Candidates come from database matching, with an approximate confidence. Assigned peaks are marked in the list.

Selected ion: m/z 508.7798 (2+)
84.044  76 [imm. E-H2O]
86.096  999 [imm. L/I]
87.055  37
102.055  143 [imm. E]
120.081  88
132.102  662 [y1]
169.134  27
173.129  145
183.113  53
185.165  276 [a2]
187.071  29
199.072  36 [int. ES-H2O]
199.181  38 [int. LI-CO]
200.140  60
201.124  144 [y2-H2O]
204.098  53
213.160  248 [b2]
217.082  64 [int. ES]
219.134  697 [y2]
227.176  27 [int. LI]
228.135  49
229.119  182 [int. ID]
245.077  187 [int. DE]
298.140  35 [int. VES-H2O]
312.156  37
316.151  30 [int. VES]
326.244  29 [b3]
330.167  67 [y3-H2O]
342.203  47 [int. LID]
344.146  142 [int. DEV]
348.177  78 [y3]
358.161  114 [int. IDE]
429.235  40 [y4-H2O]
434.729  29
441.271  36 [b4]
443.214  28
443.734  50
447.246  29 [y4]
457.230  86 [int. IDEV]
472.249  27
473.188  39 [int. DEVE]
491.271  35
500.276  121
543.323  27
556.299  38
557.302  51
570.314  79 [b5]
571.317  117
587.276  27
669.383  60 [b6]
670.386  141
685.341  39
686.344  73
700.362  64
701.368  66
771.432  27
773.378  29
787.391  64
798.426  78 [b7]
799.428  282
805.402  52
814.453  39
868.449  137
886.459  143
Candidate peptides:
* VLIDEVESL | 98%
Chemical formula: C45H77N9O17; Monoisotopic mass: 1015.5437 Da; Precursor mass error: +1.3 ppm; Intensity explained: 68%; Bonds covered: 7 of 8; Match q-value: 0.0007; Protein: Pachytene checkpoint protein 2 homolog (TRIP13, Q15645); Order taken from the database: V1-L2

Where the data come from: Taxonomy: Homo sapiens. Recorded for this sample: run type: fraction series; strain: SK-N-MC expressing HLA-A*02:01; material: cells; health: Ewing sarcoma; treatment: interferon gamma; dose: 100 IU/mL; time: 24 h; extract: HLA class I peptides (bb7.2 immunoprecipitation); fraction: 5. Undigested sample; no protease applied. Note that the data were acquired on Orbitrap Fusion with HCD fragmentation.